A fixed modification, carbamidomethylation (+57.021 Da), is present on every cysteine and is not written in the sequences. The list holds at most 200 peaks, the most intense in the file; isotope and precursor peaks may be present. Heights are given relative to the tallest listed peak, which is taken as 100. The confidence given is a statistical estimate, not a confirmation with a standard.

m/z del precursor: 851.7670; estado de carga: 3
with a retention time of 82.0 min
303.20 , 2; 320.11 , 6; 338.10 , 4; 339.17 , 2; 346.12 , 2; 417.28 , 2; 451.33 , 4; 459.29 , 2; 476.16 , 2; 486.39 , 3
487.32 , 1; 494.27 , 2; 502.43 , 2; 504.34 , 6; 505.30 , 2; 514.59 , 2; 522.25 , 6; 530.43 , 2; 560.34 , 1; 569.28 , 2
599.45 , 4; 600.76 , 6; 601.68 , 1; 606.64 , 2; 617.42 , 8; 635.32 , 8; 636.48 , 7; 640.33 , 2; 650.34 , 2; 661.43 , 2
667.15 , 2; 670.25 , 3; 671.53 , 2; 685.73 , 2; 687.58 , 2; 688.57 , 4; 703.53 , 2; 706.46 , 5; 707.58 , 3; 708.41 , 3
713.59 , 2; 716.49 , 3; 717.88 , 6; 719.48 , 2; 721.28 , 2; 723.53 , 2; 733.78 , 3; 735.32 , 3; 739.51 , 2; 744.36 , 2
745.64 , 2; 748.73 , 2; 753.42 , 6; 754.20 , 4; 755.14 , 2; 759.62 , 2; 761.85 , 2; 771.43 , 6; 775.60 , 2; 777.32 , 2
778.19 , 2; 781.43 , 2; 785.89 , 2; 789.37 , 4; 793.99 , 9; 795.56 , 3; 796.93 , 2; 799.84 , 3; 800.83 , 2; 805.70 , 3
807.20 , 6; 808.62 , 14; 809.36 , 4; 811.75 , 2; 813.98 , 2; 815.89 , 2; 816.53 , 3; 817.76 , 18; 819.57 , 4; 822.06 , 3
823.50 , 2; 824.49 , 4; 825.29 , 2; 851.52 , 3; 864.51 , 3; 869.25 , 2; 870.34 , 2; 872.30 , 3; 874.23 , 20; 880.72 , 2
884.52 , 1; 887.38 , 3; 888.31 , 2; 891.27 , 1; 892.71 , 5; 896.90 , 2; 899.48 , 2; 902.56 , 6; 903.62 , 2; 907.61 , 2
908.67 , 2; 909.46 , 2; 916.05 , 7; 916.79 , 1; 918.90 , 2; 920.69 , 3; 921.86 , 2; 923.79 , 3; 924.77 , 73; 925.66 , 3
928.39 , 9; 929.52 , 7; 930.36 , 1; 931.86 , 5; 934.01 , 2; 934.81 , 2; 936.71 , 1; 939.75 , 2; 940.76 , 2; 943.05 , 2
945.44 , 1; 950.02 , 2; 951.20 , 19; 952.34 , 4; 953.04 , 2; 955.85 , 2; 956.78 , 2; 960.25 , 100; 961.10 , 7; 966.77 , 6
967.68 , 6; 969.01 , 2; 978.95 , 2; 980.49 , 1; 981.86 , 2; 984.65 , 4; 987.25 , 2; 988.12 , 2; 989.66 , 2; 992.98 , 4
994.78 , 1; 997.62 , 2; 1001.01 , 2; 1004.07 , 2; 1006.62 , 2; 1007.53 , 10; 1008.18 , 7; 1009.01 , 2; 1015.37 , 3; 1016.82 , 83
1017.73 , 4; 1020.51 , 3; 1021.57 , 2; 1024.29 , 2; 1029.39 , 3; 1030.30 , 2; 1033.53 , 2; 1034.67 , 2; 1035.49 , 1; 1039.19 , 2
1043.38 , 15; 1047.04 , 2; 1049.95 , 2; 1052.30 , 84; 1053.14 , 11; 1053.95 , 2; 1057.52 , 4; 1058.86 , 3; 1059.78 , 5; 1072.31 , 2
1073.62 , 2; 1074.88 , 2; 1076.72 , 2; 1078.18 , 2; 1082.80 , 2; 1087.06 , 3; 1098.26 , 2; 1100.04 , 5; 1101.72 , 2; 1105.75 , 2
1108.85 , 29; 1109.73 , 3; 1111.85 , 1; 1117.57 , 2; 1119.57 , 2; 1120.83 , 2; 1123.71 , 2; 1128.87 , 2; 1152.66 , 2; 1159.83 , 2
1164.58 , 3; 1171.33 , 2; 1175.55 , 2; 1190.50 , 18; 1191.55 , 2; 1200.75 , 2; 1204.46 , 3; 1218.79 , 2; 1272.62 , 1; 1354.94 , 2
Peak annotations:
m/z 960.25: y16++
m/z 1052.30: y18++
m/z 1016.82: y17++
m/z 924.77: y15++
m/z 1108.85: y19++
m/z 874.23: y14++
m/z 951.20: y16-H2O++
m/z 1190.50: y20++
m/z 817.76: y13++
m/z 1043.38: y18-H2O++ or y18-NH3++
m/z 808.62: y13-H2O++
m/z 1007.53: y17-H2O++
m/z 793.99: y20+++
m/z 635.32: b6+
m/z 522.25: b5+
m/z 706.46: b7+
m/z 338.10: b3+
m/z 451.33: b4+
m/z 716.49: y5+
m/z 569.28: y4+
Top hit: SSYLALATLQAYASM[Oxidation]HLFFQFK (99%)
Calculated monoisotopic mass: 2552.2774 Da | Bond coverage: 10 of 21 | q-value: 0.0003 | Stretches of unproven order: Q10-L17, F19-K22

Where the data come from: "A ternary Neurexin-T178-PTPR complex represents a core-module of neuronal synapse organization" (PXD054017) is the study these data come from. Organisms in this study: Mus musculus and Rattus norvegicus. The sample: material: brain membrane fraction; treatment: affinity purification with anti-NRX1-3; method: Orbitrap Elite, CID top10. Protein digestion was performed with trypsin. Tandem mass spectra were obtained by CID. Expect fragment mass errors of up to 0.5 m/z.